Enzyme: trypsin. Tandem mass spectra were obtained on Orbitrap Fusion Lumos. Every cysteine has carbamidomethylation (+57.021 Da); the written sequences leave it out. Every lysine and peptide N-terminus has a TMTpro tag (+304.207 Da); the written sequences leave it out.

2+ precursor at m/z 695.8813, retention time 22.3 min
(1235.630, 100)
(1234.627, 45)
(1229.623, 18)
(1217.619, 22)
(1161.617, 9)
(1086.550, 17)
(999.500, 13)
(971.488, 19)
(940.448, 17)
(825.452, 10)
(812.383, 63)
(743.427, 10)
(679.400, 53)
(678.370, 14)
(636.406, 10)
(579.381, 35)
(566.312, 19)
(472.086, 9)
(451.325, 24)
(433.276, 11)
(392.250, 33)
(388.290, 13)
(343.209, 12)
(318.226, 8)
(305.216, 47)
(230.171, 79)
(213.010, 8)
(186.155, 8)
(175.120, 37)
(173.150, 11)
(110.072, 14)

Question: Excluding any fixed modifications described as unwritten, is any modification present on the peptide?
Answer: No, nothing to report.

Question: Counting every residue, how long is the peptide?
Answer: 7 amino acid residues.

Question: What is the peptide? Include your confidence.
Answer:
* SSSMDQK | 85%

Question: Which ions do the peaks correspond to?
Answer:
305.216  tag ion
392.250  b_1
451.325  y_1
566.312  b_3
579.381  y_2
812.383  b_5
825.452  y_4
940.448  b_6
999.500  y_6

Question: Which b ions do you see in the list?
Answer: b1, b3, b5 and b6.

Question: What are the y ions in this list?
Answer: y1, y2, y4 and y6.

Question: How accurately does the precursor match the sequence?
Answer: The theoretical value, m/z 695.8782, yields a relative error of +4.4 ppm.